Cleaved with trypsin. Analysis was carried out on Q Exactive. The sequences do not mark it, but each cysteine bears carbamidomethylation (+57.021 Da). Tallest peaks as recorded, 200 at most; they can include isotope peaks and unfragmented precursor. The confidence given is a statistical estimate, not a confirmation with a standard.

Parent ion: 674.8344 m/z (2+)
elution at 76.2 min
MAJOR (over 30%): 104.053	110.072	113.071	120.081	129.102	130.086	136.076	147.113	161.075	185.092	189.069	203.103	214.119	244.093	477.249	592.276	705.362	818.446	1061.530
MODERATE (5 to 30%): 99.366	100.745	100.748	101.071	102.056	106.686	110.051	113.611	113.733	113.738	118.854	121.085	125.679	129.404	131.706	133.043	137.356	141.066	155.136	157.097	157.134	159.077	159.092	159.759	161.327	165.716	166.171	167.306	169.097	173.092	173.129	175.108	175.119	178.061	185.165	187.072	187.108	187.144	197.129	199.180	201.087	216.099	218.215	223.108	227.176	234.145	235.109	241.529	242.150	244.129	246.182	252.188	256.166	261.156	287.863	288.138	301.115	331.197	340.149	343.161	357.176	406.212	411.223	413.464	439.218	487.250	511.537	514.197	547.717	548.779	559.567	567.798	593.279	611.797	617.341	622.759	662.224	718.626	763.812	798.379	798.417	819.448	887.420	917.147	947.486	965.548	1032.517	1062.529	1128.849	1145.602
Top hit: GMVNELLDACVK 0.99
Elemental formula: C56H97N15O19S2
Explained intensity: 41%
Bonds covered: 10 of 11
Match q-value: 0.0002
Neutral mass: 1347.654 Da
Fragment ions:
102.056	imm. E
104.053	imm. M
129.102	y1-H2O
130.086	y1-NH3
133.043	imm. C(cam)
147.113	y1
161.075	a2
189.069	b2
246.182	y2
288.138	b3
343.161	internal-VNE
357.176	internal-NEL
406.212	y3
477.249	y4
514.197	b5-NH3
592.276	y5
593.279	y5 isotope
705.362	y6
818.446	y7
819.448	y7 isotope
947.486	y8
1061.530	y9
1062.529	y9 isotope